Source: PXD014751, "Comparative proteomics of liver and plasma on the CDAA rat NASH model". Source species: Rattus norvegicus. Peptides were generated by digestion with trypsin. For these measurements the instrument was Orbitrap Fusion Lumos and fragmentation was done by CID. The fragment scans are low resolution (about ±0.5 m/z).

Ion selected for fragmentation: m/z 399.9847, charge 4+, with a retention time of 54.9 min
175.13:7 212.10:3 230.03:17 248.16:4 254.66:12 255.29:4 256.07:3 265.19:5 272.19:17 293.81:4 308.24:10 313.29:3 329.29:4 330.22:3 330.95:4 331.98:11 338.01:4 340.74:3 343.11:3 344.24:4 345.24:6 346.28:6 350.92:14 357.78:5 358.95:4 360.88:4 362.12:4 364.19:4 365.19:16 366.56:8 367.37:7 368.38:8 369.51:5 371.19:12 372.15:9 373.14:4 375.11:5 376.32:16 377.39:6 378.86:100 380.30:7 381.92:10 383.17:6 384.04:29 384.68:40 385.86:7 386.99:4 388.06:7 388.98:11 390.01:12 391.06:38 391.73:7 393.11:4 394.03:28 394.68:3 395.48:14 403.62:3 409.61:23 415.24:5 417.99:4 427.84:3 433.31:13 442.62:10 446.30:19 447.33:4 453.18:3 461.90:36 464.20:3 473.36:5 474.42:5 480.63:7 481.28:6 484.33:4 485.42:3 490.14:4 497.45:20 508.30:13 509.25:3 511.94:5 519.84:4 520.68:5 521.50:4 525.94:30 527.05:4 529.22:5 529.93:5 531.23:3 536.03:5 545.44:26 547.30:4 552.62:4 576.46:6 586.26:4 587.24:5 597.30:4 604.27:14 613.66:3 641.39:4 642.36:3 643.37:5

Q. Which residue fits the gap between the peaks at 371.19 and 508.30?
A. The distance between the peaks is 137.11, which fits the residue mass of histidine (H), 137.06.

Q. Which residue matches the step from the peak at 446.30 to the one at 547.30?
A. Delta = 101.00; match: threonine (T) (residue mass 101.05).

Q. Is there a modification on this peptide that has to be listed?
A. Yes. Modification list: a TMT 6/10/11-plex tag on the N-terminus and a TMT 6/10/11-plex tag on K7.

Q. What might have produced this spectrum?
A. {"(tmt)-SETGAGK(tmt)HVPR": 0.99}

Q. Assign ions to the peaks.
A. y1 = 175.13; y4^2 = 254.66; y2 = 272.19; y3 = 371.19; y9^3 = 384.68; parent-18^4 = 395.48; y5^2 = 433.31; b2 = 446.30; b2+i = 447.33; y6^2 = 461.90; y7^2 = 497.45; y4 = 508.30; y4+i = 509.25; y8^2 = 525.94; b7^2 = 545.44; b3 = 547.30; b4 = 604.27

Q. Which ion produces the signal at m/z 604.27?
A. The peak at m/z 604.27 belongs to b4, i.e. the first 4 residues (SETG), charge 1+.